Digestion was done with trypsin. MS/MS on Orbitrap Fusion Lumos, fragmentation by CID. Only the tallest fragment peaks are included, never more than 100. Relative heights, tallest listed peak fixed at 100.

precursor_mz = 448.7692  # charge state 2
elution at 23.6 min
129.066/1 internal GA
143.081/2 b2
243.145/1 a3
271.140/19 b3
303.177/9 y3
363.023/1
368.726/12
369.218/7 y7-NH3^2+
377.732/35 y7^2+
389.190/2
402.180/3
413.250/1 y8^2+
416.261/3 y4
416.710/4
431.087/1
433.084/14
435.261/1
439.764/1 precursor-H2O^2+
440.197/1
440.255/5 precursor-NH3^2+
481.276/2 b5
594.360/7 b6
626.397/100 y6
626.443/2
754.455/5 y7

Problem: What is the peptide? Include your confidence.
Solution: AAQPLLGAR
Estimated probability: 99%
Other possibilities: none close

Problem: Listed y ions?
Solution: y3, y4, y6, y7 and y8.

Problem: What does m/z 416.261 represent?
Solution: The ion y4 gives the peak at m/z 416.261; it corresponds to the last 4 residues (LGAR), charge 1+.